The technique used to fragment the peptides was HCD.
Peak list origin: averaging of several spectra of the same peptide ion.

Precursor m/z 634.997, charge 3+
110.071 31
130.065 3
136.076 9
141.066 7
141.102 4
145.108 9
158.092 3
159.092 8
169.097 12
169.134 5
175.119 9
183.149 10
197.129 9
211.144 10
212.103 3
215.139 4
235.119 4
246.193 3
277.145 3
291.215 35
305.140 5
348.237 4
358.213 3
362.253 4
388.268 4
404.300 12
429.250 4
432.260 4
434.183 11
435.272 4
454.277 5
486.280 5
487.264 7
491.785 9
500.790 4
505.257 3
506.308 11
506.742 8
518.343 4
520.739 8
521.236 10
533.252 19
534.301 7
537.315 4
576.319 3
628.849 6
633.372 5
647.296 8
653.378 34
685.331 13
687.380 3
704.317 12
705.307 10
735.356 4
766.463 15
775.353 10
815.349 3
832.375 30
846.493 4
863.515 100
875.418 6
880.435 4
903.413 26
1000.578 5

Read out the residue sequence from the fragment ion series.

Neutral precursor mass: 1901.969 Da, from m/z 634.997 at charge 3+.

Beginning at water plus a proton (19.018), read the y ions from the C-terminus:
y1 175.119: +156.101 = R
y3 435.272: +260.153 = tentatively F + L/I, order unknown
y4 506.308: +71.036 = A
y5 653.378: +147.070 = F
y6 766.463: +113.085 = L/I
y7 863.515: +97.052 = P
y8 1000.578: +137.063 = H
Beyond the last y ion, up to the whole peptide (MH+): 902.40 = an unresolved gap

The b ions, taken from the N-terminus, build up from a proton (1.007):
b? 305.140: +304.133 = tentatively C + G, after taking off the terminal +144.10, order unknown
b? 434.183: +129.043 = E
b? 533.252: +99.069 = V
b? 647.296: +114.044 = N
b? 704.317: +57.021 = G
b? 775.353: +71.036 = A
b? 832.375: +57.022 = G
b? 903.413: +71.038 = A

These steps get as far as <304.133>EVNGAGAHPLFA<260.153>R, leaving the gaps open. L = Leu or Ile.

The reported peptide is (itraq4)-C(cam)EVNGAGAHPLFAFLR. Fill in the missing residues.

The gap of 304.133 is (itraq4)-C(cam), calculated 304.133.
The gap of 260.153 is FL, calculated 260.152.
The whole peptide comes to 1901.969 Da, against 1901.969 measured.

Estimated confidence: secure, 99%
Peak annotations:
ion	m/z
imm(H)	110.071
intact tag	145.108
y1-NH3	158.092
y1	175.119
PL-CO internal	183.149
PL internal	211.144
HP internal	235.119
a1	277.145
b1	305.140
PLF internal	358.213
PLFA internal	429.250
y7^2	432.260
b2	434.183
y3	435.272
y8^2	500.790
a3	505.257
y4	506.308
b9^2	520.739
b9^2 iso1	521.236
b3	533.252
PLFAF internal	576.319
y12^2	628.849
b4	647.296
y5	653.378
b5	704.317
y6	766.463
b6	775.353
b7-NH3	815.349
b7	832.375
y7-NH3	846.493
y7	863.515
a8	875.418
b8	903.413
y8	1000.578